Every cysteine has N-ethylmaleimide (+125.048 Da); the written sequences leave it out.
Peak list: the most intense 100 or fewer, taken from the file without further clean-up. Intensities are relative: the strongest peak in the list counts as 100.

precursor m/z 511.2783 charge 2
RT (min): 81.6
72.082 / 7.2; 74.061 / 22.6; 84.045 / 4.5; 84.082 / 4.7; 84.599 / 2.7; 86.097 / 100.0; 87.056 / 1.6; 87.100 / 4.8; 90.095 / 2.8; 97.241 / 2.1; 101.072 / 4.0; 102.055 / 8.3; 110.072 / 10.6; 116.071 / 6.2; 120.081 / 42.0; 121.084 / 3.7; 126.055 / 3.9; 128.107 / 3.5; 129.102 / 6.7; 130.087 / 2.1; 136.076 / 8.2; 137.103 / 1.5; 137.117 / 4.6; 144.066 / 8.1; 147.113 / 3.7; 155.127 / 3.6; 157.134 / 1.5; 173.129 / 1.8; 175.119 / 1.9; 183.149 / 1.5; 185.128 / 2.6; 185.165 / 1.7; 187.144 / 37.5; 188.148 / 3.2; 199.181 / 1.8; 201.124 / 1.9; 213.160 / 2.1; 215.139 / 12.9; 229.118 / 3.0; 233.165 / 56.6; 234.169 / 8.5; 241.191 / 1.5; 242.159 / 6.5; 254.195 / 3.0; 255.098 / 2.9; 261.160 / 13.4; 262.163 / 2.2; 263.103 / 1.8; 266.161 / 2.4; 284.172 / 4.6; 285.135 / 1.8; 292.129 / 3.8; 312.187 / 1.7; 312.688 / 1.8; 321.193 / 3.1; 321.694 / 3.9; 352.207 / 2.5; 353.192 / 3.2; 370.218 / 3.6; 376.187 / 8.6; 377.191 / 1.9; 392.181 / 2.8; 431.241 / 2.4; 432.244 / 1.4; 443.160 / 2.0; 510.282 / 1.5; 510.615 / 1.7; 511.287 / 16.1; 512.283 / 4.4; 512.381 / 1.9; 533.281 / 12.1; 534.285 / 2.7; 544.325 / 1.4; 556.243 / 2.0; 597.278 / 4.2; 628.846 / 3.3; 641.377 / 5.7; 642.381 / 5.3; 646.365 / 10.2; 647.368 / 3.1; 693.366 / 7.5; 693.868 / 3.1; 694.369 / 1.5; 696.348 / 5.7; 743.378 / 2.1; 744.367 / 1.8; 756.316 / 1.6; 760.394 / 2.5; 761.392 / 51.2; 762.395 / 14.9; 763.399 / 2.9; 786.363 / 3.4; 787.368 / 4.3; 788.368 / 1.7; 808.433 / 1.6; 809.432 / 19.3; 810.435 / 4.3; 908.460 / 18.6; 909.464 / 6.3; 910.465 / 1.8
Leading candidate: LFDLYQSK(+8), 0.99
Formula: C42[13C]6H72N8[15N]2O14; Calculated mass: 1020.5371 Da; Precursor mass error: +4.8 ppm; Intensity explained: 58%; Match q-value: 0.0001; Source protein: T-complex protein 1 subunit theta (CCT8, Q7K3J0); Location: 498-505; Protein's organism: Drosophila melanogaster
Annotated peaks: 155.13 is y(1), 242.16 is y(2), 370.22 is y(3), 533.28 is y(4), 646.37 is y(5), 761.39 is y(6), 908.46 is y(7), 261.16 is b(2), 376.19 is b(3), 137.12 is y(1)-H2O, 352.21 is y(3)-H2O, 353.19 is y(3)-NH3, 743.38 is y(6)-H2O, 744.37 is y(6)-NH3, 233.17 is a(2), 201.12 is DL-CO internal, 229.12 is DL internal, 263.10 is FD internal, 292.13 is YQ internal, 392.18 is DLY internal, 84.05 is imm(Q-NH3), 86.10 is imm(L/I), 101.07 is imm(Q), 120.08 is imm(F), 136.08 is imm(Y), 87.10 is imm(L/I) iso1, 121.08 is imm(F) iso1, 234.17 is a(2) iso1, 262.16 is b(2) iso1, 377.19 is b(3) iso1, 534.29 is y(4) iso1, 647.37 is y(5) iso1, 762.40 is y(6) iso1, 763.40 is y(6) iso2, 909.46 is y(7) iso1, 910.47 is y(7) iso2

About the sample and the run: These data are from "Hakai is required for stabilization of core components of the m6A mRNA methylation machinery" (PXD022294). Origin (species): Drosophila melanogaster. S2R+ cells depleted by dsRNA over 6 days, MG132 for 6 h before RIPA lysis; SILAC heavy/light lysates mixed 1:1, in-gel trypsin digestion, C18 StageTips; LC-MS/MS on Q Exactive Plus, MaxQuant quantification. Conditions of this sample: strain: S2R+; material: cells; silac mix: Hakai knockdown (heavy) vs lacZ control knockdown (light), forward. The proteins underwent trypsin digestion. Which instrument and fragmentation? Q Exactive Plus and HCD.